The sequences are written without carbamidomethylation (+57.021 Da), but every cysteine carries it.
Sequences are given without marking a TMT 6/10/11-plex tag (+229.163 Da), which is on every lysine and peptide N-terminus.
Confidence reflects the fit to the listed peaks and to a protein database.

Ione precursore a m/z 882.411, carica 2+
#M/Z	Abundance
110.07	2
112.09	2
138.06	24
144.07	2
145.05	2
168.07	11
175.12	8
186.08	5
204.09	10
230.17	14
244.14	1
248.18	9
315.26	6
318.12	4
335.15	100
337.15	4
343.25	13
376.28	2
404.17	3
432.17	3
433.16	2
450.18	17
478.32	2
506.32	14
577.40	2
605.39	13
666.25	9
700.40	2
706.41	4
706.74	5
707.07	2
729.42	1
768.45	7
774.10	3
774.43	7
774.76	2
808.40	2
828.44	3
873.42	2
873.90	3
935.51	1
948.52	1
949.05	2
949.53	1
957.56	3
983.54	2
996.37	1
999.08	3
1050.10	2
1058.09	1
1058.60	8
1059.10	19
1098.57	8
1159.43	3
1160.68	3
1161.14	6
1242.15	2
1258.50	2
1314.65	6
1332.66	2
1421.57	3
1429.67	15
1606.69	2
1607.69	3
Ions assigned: 175.12 = y1 +R, 335.15 = y2 +C, 450.18 = y3 +N[+0.9840], 666.25 = y5 +TD, 996.37 = y8 +NTD, 1159.43 = y9 +Y, 1258.50 = y10 +V, 1421.57 = y11 +Y, 343.25 = b1 +L, 506.32 = b2 +Y, 605.39 = b3 +V, 768.45 = b4 +Y, 983.54 = b6 +NT, 1098.57 = b7 +D, 1314.65 = b9 +TD, 1429.67 = b10 +N[+0.9840], 318.12 = y2-17, 432.17 = y3-18, 433.16 = y3-17, 315.26 = a1, 478.32 = a2, 873.90 = p-17(2+), 112.09 = immonium R-17, 230.17 = tag ion
Likeliest peptide: LYVYNTDTDN[+0.9840]CR
P(correct): 0.99
Modifications: deamidation on N10
Formula: C72[13C]4H115N18[15N]O27S
Explained intensity: 60%
Bond coverage: 9 of 11
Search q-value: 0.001
Protein match: Golgi reassembly-stacking protein 2 (Gorasp2, Q9R064)
Taxon: Rattus norvegicus
Observed mass: 1762.807 Da
Order not fixed by the main ion series: N5-T6, T8-D9

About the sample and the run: This sample is of Rattus norvegicus origin. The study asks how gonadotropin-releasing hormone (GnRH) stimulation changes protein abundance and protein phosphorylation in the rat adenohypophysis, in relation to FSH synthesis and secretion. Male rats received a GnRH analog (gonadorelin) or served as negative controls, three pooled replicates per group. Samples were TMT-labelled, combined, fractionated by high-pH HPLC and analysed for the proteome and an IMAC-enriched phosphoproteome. Experimental condition: material: adenohypophysis; multiplexed conditions: negative control and GnRH (gonadorelin) treated. The peptides come from proteins digested with trypsin. The instrument in this experiment was Q Exactive HF; ions were fragmented by HCD.